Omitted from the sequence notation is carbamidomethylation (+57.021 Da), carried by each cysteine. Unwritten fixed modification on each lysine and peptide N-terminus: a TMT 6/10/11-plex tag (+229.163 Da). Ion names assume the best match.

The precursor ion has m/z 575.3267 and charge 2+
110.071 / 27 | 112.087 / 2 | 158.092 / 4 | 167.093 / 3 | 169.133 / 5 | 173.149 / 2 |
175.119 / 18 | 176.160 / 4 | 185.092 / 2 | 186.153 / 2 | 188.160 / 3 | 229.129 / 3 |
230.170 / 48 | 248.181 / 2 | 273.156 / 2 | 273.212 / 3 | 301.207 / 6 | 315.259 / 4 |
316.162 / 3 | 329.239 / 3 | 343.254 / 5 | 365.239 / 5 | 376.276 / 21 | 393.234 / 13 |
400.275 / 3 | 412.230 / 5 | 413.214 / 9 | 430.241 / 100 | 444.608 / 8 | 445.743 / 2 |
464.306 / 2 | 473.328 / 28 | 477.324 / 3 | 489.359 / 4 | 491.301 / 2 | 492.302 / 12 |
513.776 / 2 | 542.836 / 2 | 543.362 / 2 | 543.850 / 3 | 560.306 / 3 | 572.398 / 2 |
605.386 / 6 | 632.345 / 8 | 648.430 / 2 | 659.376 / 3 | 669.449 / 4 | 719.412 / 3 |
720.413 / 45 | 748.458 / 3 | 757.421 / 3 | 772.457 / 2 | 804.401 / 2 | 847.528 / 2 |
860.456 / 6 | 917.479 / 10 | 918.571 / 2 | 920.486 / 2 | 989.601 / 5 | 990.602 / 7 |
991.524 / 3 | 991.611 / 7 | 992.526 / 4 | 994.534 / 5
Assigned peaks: y1+ 175.119, y4+ 430.241, y7+ 757.421, b1+ 393.234, b2+ 492.302, b3+ 605.386, b4+ 720.413, y1-NH3+ 158.092, y2-NH3+ 229.129, y3-NH3+ 316.162, y4-H2O+ 412.230, y4-NH3+ 413.214, a1+ 365.239, a2+ 464.306, int. PS 185.092, imm. R-NH3 112.087, cleaved tag 230.170
Suggested sequence: YVLDPSAR
Match probability: 99%
Monoisotopic mass: 1148.6393 Da
Matched intensity: 54%
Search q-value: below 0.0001
Observed mass: 1148.639 Da

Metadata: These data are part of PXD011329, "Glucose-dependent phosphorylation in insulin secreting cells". Species sampled: Rattus norvegicus. The study asks how glucose stimulation changes protein phosphorylation and kinase activity over time in insulin-secreting rat beta-cells. INS-1E cells were exposed to high glucose (16.7 mM) or kept at low glucose (2.5 mM) for 5, 30 and 60 min. Samples were TMT10plex-multiplexed, so each run holds several conditions, and both phospho-enriched and non-enriched fractions were analysed. Sample details: strain: INS-1E; material: cell lysate; medium: Krebs-Ringer bicarbonate HEPES buffer; multiplexed conditions: high glucose 16.7 mM and low glucose 2.5 mM at 5, 30 and 60 min. Protease: trypsin. Measurements were performed with LTQ Orbitrap Elite as the instrument.